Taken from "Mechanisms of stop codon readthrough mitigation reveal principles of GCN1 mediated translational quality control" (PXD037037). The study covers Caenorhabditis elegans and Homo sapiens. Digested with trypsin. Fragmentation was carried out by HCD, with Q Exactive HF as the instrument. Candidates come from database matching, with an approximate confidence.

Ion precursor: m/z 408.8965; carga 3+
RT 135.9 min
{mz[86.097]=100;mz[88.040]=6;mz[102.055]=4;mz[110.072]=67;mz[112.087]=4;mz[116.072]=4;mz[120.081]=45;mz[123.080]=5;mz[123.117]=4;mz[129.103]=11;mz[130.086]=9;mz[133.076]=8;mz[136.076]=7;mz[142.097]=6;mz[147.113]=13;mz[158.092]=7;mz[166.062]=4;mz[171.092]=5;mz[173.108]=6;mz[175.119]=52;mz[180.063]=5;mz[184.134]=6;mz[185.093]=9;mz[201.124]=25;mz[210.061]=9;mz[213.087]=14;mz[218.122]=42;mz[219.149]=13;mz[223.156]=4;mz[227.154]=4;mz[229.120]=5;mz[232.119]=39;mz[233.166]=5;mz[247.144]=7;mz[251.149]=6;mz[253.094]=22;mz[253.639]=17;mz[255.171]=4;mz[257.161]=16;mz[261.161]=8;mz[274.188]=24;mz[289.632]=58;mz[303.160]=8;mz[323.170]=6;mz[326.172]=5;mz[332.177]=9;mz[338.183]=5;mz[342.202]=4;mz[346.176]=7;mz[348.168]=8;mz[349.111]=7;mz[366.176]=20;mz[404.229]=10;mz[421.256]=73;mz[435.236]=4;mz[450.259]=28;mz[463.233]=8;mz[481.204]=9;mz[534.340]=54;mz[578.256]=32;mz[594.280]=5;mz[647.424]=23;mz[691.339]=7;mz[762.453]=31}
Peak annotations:
- 175.119: y1
- 274.188: y2
- 421.256: y3
- 534.340: y4
- 647.424: y5
- 762.453: y6
- 450.259: y7++
- 213.087: b2
- 326.172: b3
- 463.233: b4
- 232.119: b4++
- 578.256: b5
- 289.632: b5++
- 691.339: b6
- 346.176: b6++
- 158.092: y1-NH3
- 257.161: y2-NH3
- 404.229: y3-NH3
- 185.093: a2
- 435.236: a4
- 201.124: int DL-CO
- 219.149: int FV-CO
- 223.156: int LH-CO
- 229.120: int DL
- 233.166: int LF-CO
- 247.144: int FV
- 251.149: int LH
- 253.094: int HD
- 261.161: int LF
- 342.202: int DLL
- 366.176: int DLH
- 481.204: int DLHD
- 86.097: immonium L/I
- 88.040: immonium D
- 110.072: immonium H
- 112.087: immonium R-NH3
- 120.081: immonium F
Best hit: PDLHDLLFVR (near certain, 99%)
Mods: none
Chemical formula: C57H89N15O15
Precursor mass error: +1.2 ppm
Matched intensity: 79%
Bonds covered: 8 of 9
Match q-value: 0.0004
Protein match: Conserved regulator of innate immunity protein 3 (cri-3, Q21018)
Residues: 187-196
Species: Caenorhabditis elegans
Measured neutral mass: 1223.668 Da
Specificity: one end was not made by the enzyme